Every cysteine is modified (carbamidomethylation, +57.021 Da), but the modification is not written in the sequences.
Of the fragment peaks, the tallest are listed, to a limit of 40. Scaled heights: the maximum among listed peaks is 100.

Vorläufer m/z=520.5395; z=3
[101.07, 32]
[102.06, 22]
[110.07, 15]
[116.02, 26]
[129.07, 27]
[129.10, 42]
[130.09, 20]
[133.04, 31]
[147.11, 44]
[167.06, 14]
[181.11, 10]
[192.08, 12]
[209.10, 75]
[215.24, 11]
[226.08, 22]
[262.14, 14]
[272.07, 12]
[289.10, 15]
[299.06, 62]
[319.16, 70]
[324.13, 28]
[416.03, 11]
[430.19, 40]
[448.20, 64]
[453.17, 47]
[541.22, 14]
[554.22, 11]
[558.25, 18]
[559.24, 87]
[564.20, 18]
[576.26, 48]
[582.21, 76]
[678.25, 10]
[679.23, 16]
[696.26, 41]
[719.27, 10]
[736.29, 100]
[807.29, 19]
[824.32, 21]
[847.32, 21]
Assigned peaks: 147.11 is y1 +K | 262.14 is y2 +D | 319.16 is y3 +G | 448.20 is y4 +E | 576.26 is y5 +Q | 736.29 is y6 +C | 554.22 is y9^2 +ENQ | 209.10 is b2 +AH | 324.13 is b3 +D | 453.17 is b4 +E | 582.21 is b5 +E | 696.26 is b6 +N | 824.32 is b7 +Q | 129.10 is y1-18 | 130.09 is y1-17 | 430.19 is y4-18 | 558.25 is y5-18 | 559.24 is y5-17 | 719.27 is y6-17 | 847.32 is y7-17 | 564.20 is b5-18 | 678.25 is b6-18 | 679.23 is b6-17 | 807.29 is b7-17 | 181.11 is a2 | 289.10 is QC internal | 101.07 is immonium Q | 102.06 is immonium E | 110.07 is immonium H | 133.04 is immonium C(cam)
Leading candidate: AHDEENQCQEGDK
Conf.: 0.99
Also possible: n/a
Molecular formula: C59H90N20O28S
Calculated monoisotopic mass: 1558.5954 Da
Explained intensity: 83%
Backbone bonds with an ion: 11 of 12
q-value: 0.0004
Protein match: Small ribosomal subunit protein uS17 (rpsQ, P73311)
Stretches of unproven order: A1-H2

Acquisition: Sample: Synechocystis sp. PCC 6803. Recorded for this sample: strain: PCC 6803; material: cells; genotype: wild type with plasmid pVZ322S expressing Chr1_116115-3xFLAG; treatment: bait: Chr1_116115-3xFLAG; time: 24 h after rhamnose induction; medium: CD medium (high-density cultivation); extract: anti-FLAG co-immunoprecipitation eluate. Enzyme: trypsin. For these measurements the instrument was Q Exactive HF. Multiply charged fragments may be listed at their singly charged m/z, since the data were charge-deconvoluted.